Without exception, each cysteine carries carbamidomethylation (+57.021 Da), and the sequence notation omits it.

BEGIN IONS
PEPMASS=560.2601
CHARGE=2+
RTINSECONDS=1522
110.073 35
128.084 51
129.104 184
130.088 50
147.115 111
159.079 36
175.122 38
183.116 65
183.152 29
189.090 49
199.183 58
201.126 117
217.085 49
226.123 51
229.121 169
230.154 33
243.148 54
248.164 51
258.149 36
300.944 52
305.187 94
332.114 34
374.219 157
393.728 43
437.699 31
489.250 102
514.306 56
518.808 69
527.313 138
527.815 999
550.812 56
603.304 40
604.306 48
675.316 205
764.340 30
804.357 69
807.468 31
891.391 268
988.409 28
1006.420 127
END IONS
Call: LDSEDAN[Deamidated]GAAR
Posterior probability: 99%
Also possible: none found
Modifications: deamidation on N7 | Theoretical neutral mass: 1118.4840 Da | Precursor mass error: +19.3 ppm | Bonds covered: 7 of 10 | Source protein: PepSY domain-containing protein (RAK27_13090, A0AAW9JVG5) | Protein positions: 129-139 | Organism: Carnobacterium maltaromaticum
Peaks accounted for: 175.122 y1 +R, 374.219 y4 +GAA, 489.250 y5 +N[Deamidated], 675.316 y7 +DA, 804.357 y8 +E, 891.391 y9 +S, 1006.420 y10 +D, 229.121 b2 +LD, 988.409 y10-H2O, 201.126 a2, 332.114 int DSE

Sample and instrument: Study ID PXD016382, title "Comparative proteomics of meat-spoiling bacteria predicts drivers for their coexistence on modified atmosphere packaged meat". Recorded for this sample: material: bacterial cells; medium: meat simulation medium; time: exponential growth phase. The sample was digested using trypsin. Instrument = Q Exactive HF-X; fragmentation = HCD.